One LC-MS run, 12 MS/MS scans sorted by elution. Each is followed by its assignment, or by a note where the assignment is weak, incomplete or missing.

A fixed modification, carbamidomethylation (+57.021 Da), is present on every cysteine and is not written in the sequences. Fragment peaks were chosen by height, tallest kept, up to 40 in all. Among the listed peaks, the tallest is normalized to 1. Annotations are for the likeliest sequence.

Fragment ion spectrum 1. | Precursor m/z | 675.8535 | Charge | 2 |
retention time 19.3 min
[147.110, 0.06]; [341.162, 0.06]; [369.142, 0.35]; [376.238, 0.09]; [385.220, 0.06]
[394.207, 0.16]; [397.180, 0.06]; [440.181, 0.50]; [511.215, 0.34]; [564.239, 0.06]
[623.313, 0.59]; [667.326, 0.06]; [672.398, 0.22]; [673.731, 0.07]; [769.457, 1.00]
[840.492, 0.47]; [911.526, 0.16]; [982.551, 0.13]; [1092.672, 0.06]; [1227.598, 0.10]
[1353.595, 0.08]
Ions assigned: 769.457 is y8; 440.181 is b4; 840.492 is y9; 369.142 is b3; 511.215 is b5; 672.398 is y7; 394.207 is int(PGPAA); 911.526 is y10; 982.551 is y11; 147.110 is y1; 564.239 is b6-H2O
Candidate peptides:
- [-17.0265]-QEQAAAPGPAATKK	90%

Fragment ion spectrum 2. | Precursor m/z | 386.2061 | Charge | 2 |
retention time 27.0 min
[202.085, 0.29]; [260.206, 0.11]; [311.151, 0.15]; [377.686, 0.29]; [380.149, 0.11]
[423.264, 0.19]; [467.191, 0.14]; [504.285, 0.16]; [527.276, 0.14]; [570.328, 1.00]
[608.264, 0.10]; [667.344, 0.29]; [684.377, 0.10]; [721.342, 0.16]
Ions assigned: 570.328 is y5; 667.344 is y6-NH3; 202.085 is b2; 684.377 is y6
Candidate peptides:
- SNQLPGR	75%
- other	25%

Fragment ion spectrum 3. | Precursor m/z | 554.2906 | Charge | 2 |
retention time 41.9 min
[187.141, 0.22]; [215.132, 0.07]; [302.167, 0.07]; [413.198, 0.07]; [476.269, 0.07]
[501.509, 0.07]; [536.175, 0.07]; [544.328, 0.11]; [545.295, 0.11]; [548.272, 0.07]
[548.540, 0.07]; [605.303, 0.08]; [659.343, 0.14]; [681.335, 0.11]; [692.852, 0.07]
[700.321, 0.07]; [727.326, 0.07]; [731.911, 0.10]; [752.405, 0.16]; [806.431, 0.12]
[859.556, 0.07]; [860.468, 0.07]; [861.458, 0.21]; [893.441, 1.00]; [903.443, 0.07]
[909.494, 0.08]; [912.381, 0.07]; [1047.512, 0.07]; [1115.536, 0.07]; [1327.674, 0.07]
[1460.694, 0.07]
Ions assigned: 893.441 is y7; 187.141 is a2; 659.343 is y5; 806.431 is y6; 545.295 is precursor-H2O++; 544.328 is y4; 302.167 is b3
Candidate peptides:
- TLSFDLQQR	99%

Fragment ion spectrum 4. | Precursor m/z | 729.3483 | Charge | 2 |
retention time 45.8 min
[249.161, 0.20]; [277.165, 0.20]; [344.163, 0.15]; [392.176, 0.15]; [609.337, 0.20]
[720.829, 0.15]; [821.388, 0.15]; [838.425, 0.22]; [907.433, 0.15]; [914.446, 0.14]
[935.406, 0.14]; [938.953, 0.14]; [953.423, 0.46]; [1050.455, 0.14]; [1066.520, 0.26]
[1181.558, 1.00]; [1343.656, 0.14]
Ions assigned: 1181.558 is y10; 953.423 is y8; 1066.520 is y9; 249.161 is a2; 609.337 is y5; 392.176 is b3; 720.829 is precursor-NH3++; 821.388 is y7-NH3; 935.406 is y8-H2O
Candidate peptides:
- LYDLDNDGYITR	90%

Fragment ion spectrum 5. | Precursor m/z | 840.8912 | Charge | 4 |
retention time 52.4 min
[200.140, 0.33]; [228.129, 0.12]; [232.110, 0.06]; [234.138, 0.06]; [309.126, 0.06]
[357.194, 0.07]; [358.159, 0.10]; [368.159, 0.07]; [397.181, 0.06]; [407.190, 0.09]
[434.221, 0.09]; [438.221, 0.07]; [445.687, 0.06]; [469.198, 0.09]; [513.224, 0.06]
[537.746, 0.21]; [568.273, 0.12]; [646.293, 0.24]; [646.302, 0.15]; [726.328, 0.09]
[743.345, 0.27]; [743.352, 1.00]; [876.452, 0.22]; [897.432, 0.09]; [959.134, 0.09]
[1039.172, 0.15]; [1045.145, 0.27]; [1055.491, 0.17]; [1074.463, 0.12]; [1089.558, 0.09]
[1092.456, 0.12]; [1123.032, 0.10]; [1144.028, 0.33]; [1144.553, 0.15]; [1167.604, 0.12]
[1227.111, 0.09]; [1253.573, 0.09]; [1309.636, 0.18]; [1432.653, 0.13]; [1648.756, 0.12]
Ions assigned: 743.352 is y6; 200.140 is a2; 1144.028 is b20++; 1045.145 is y27+++; 537.746 is y9++; 646.302 is y5; 1074.463 is y9; 434.221 is y3; 726.328 is y6-NH3; 469.198 is b4-NH3
Candidate peptides:
- NLEEVEFCVEDKPGIHFTAAPSM[+15.9949]PPDVCR	60%
- other	40%

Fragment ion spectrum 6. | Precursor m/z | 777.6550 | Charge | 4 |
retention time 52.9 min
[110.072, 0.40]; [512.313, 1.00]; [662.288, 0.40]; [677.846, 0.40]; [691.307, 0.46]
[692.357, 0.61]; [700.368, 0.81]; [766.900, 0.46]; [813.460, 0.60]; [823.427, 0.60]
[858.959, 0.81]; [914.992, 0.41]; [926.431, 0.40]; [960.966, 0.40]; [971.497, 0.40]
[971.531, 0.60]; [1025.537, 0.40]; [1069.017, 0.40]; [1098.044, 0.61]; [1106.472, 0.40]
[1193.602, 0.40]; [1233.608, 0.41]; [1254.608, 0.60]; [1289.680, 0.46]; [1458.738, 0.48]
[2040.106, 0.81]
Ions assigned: 512.313 is b4; 700.368 is b6; 858.959 is y15++; 692.357 is y6; 813.460 is b7; 823.427 is y14++; 971.531 is b9; 1458.738 is b27-NH3++; 766.900 is y13++; 110.072 is imm. H; 1069.017 is y19++
Candidate peptides:
- RILEMGITGPEGHALSRPEELEAEAVFR	90%

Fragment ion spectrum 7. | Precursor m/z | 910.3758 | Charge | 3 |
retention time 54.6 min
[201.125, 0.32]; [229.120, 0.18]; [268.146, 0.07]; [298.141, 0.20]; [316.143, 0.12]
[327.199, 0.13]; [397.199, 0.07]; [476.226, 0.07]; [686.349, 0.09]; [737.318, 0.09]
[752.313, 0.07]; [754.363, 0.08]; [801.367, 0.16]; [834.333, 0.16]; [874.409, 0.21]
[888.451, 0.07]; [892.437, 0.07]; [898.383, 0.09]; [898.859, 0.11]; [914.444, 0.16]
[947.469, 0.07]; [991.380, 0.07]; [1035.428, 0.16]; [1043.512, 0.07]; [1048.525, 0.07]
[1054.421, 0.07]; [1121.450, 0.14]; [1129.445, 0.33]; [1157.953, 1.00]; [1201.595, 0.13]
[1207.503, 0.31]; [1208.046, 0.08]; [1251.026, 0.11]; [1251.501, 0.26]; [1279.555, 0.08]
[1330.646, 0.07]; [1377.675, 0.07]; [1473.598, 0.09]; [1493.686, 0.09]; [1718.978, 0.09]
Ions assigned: 1157.953 is y20++; 1129.445 is y19++; 201.125 is a2; 1207.503 is y21++; 874.409 is y7; 298.141 is b3-H2O; 229.120 is b2; 1035.428 is y17++; 1121.450 is y9; 898.859 is y15++; 1251.026 is y22++; 737.318 is y13++; 1473.598 is y13; 1279.555 is y11; 476.226 is y4; 752.313 is b14-H2O++
Candidate peptides:
- DISVGGMCICYGHASSCPWDEEAK	90%

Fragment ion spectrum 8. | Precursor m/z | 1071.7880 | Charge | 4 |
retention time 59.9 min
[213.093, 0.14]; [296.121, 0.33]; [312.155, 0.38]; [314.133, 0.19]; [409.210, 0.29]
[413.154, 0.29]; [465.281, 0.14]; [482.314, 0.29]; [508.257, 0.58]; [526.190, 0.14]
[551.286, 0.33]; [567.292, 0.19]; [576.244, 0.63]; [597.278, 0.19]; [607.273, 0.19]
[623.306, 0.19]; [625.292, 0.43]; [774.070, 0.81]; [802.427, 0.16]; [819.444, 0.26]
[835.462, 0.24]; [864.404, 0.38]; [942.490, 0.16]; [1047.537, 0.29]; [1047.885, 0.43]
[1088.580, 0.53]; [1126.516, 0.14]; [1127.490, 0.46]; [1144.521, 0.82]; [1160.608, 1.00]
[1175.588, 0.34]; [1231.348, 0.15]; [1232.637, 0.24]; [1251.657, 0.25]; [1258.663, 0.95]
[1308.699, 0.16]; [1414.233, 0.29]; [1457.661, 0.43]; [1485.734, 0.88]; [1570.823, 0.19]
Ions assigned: 1160.608 is y21++; 1258.663 is y23++; 1485.734 is y13; 1144.521 is b11; 774.070 is y21+++; 576.244 is b5-H2O; 1088.580 is y10; 1127.490 is b11-NH3; 1457.661 is b14; 312.155 is int(PDV); 296.121 is int(PSE-H2O); 1414.233 is y26++; 409.210 is int(PDVP); 482.314 is y4; 1047.537 is y29+++; 1251.657 is y11; 623.306 is int(PPLEGE); 1570.823 is y29++; 314.133 is int(PSE); 942.490 is y17++; 465.281 is y4-NH3; 1126.516 is b11-H2O
Candidate peptides:
- NTQSYPEAGPVPSEPDVPVPPLEGEVLPHYPESGHVPPLR	60%
- other	40%

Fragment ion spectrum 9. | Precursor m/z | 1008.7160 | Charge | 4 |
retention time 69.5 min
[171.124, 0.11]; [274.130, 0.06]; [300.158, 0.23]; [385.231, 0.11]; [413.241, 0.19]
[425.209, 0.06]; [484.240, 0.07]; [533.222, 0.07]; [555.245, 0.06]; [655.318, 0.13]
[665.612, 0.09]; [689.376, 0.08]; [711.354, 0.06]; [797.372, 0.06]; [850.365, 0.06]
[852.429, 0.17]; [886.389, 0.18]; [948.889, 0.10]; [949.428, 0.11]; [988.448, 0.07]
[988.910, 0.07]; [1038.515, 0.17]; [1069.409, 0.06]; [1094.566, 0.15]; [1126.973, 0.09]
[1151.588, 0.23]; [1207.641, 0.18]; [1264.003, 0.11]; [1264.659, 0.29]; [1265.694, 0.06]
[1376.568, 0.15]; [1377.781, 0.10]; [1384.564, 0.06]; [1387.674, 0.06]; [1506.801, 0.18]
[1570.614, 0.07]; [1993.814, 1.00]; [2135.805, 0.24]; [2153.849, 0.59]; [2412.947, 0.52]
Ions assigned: 1993.814 is y18; 2153.849 is y19; 2412.947 is y21; 1264.659 is b13; 2135.805 is y19-H2O; 1151.588 is b12; 300.158 is b3; 413.241 is b4; 1506.801 is b15; 886.389 is y7; 1038.515 is b11; 655.318 is y5; 948.889 is y17++; 1377.781 is b14; 1126.973 is y20++; 1570.614 is y13; 988.910 is y18-NH3++; 533.222 is int(LCVC); 1384.564 is y24++
Candidate peptides:
- AVELPAEGEAALLLELCVCPPGTAGHSCQDCAPGYYR	90%

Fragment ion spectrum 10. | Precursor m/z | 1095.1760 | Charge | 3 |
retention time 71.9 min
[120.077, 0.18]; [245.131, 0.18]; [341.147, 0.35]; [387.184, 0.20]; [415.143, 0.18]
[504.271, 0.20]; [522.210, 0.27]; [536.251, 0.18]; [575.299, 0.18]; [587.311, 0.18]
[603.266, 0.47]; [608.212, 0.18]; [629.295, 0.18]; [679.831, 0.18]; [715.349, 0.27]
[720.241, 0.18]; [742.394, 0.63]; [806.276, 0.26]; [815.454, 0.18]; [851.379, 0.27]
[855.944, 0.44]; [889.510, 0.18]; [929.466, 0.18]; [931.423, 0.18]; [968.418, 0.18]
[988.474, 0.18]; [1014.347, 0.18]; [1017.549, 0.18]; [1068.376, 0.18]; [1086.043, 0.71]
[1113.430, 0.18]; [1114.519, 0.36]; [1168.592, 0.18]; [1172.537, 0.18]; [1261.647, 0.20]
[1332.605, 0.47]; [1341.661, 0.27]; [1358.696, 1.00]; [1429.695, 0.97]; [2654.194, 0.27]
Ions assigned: 1429.695 is y13; 1086.043 is y20++; 603.266 is b5-H2O; 855.944 is y16++; 1114.519 is y10; 341.147 is b3-H2O; 1341.661 is y12-NH3; 522.210 is b4; 715.349 is y13++; 679.831 is y12++; 929.466 is y17++; 1113.430 is b9
Candidate peptides:
- ETQYVDDDFPTDFPAIAPFLADIDTSHSR	60%
- other	40%

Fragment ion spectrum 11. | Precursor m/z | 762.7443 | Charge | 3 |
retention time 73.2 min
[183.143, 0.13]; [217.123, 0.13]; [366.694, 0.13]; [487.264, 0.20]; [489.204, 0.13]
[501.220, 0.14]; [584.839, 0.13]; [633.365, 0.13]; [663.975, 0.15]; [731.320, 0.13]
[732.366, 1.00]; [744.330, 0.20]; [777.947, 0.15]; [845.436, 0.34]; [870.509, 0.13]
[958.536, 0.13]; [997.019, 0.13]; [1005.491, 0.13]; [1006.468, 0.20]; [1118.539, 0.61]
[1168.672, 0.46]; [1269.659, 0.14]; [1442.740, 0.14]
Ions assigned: 732.366 is y6; 1168.672 is y10; 584.839 is y10++; 958.536 is y8
Candidate peptides:
- EGFNALEPFLPILIPNYNPK	60%
- other	40%

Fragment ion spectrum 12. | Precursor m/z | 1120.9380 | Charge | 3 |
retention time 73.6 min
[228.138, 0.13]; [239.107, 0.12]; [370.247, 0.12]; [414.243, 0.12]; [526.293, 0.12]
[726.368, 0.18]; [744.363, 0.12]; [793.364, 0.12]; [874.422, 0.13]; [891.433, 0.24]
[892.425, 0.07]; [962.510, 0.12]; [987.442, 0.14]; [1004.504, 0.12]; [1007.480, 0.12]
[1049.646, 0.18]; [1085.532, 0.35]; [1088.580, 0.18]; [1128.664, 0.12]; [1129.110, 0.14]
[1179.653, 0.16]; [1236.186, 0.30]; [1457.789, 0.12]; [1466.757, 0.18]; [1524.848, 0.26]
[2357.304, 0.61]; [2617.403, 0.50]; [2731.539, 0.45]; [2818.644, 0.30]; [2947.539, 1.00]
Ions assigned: 2947.539 is y27; 2357.304 is y22; 2617.403 is y24; 2731.539 is y25; 891.433 is b8; 228.138 is int(LN); 414.243 is b4; 744.363 is b7; 1004.504 is b9
Candidate peptides:
- SLNVESNFITGTGILALVEALRENDTLTEIK	60%
- other	40%

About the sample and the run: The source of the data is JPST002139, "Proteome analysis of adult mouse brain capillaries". Organism(s): Mus musculus. Protein digestion was performed with trypsin. Measurements were performed with TripleTOF 5600 as the instrument.